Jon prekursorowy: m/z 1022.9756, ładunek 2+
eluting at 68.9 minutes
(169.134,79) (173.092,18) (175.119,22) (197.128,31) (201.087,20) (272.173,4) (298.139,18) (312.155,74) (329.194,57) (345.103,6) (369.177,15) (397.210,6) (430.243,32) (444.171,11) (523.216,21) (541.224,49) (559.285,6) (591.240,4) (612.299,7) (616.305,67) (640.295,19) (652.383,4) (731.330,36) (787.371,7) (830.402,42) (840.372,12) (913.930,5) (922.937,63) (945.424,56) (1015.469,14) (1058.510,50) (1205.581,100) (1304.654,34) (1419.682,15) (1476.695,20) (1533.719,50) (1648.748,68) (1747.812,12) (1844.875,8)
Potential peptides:
#1 AEPVDGGDVFLDVDGETPGR (confident)
Molecular formula: C87H133N23O34; Calculated mass: 2043.9385 Da; Precursor error: -0.9 ppm; Source protein: DAGKc domain-containing protein (MXAN_4683, Q1D3C4); Species: Myxococcus xanthus; Measured neutral mass: 2043.937 Da
Labelled peaks:
y1	175.119
y3	329.194
y4	430.243
y5	559.285
y6	616.305
y7	731.330
y8	830.402
y9	945.424
y10	1058.510
y11	1205.581
y12	1304.654
y13	1419.682
y14	1476.695
y15	1533.719
y16	1648.748
y17	1747.812
y18	1844.875
y18^2	922.937
b2	201.087
b3	298.139
b4	397.210
b9	840.372
y18-18^2	913.930
a2	173.092
internal PV-28	169.134
internal PV	197.128
internal PVD	312.155
internal DGGD	345.103
internal PVDG	369.177
internal PVDGGD	541.224

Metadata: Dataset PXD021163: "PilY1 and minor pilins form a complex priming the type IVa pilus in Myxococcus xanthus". Origin (species): Myxococcus xanthus DK 1622. The digesting enzyme was trypsin. For these measurements the instrument was Q Exactive.